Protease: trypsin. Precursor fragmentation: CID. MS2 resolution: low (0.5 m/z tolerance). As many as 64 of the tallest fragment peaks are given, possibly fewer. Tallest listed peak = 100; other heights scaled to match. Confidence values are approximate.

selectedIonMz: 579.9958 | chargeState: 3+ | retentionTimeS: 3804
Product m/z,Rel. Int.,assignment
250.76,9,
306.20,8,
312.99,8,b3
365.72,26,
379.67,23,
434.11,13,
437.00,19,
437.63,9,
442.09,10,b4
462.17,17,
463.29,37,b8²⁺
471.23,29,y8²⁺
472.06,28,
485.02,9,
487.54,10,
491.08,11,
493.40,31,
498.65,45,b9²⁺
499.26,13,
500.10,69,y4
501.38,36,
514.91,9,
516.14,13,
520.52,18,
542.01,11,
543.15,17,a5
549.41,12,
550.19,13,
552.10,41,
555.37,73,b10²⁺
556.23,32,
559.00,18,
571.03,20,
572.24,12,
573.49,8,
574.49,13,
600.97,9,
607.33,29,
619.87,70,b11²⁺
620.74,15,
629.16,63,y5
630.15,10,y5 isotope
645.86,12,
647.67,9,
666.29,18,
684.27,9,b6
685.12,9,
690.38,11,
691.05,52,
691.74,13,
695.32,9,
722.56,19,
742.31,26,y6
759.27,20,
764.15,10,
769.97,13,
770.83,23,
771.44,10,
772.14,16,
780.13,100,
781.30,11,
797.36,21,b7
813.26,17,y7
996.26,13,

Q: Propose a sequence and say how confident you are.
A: AIKEELLQAIEPLDR
Confidence: confident

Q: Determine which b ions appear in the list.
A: b3, b4, b6, b7, b8, b9, b10 and b11.

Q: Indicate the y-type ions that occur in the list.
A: y4, y5, y6, y7 and y8.